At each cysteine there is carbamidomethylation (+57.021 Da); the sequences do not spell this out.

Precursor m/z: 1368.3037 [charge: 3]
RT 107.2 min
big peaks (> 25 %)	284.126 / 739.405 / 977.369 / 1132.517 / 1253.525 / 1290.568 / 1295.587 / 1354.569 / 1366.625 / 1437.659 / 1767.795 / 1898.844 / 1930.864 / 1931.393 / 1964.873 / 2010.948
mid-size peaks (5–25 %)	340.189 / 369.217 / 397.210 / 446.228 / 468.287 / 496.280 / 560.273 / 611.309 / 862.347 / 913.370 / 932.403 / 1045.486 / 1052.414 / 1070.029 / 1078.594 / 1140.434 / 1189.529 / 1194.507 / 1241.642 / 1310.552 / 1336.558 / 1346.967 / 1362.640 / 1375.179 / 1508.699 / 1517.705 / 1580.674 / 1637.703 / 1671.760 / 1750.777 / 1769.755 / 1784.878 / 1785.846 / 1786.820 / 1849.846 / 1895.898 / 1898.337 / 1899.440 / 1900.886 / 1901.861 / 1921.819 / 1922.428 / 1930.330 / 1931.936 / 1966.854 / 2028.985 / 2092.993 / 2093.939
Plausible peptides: {"[Acetyl]-M[Oxidation]SGEQRDDYLTPEGLVDKPELYAAAYSLNEENSDPK": 0.25}
Observed mass: 4101.889 Da
Assigned peaks:
1354.569: b11
2010.948: y18
1253.525: b10
284.126: PEG internal
1290.568: b11-CH4SO
1964.873: b17
1132.517: y10
977.369: b8
1437.659: y13
1366.625: y12
1295.587: y11
611.309: PEGLVD internal
1508.699: y14
1849.846: b16
1671.760: y15
1750.777: b15
1336.558: b11-H2O
1580.674: b13
1070.029: y19++
932.403: y8
397.210: PEGL internal
1785.846: b16-CH4SO
560.273: y5
1140.434: b9
1362.640: precursor-NH3+++
2092.993: b18
340.189: PEL internal
1375.179: y25++
496.280: PEGLV internal
1895.898: y17-H2O
1045.486: y9
913.370: b8-CH4SO
1346.967: precursor-CH4SO+++
862.347: b7
1189.529: b10-CH4SO
468.287: KPEL internal
446.228: y4
1637.703: b14

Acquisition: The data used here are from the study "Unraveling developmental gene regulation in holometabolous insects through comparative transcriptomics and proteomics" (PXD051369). Derived from Bombyx mori. Sample details: material: whole animal; time: egg, freshly laid (white); stage: egg. Proteolysis was carried out with trypsin. Run on Orbitrap Exploris 480, fragmented with HCD.